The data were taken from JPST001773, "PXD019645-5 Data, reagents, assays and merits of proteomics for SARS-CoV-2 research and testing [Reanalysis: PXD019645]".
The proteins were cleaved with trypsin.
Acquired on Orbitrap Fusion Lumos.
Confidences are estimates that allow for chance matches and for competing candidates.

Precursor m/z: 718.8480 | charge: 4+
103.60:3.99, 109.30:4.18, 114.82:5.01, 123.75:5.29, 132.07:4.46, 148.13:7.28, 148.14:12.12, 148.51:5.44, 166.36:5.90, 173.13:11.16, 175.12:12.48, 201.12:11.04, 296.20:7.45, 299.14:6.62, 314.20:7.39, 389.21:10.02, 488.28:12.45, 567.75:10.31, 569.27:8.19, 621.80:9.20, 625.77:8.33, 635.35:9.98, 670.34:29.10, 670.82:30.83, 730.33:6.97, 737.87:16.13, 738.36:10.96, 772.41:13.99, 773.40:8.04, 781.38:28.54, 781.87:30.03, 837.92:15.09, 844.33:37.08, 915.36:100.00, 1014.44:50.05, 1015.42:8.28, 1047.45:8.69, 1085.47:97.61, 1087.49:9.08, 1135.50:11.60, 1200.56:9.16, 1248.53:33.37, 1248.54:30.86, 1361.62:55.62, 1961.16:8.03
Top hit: RGPEEC[Carbamidomethyl]DAVALLSLINSC[Carbamidomethyl]DHFVVDR
Confidence: firm
Also possible: -
Molecular formula: C121H194N36O41S2; Mass error: -0.5 ppm; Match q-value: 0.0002; Precursor neutral mass: 2871.363 Da
Peak annotations: 175.12 y1, 389.21 y3, 488.28 y4, 635.35 y5, 772.41 y6, 1047.45 y8, 567.75 y9^2, 1248.54 y10, 1361.62 y11, 737.87 y12^2, 781.38 y13^2, 837.92 y14^2, 569.27 b5, 844.33 b7, 915.36 b8, 1014.44 b9, 1085.47 b10, 173.13 internal LS-28, 201.12 internal LS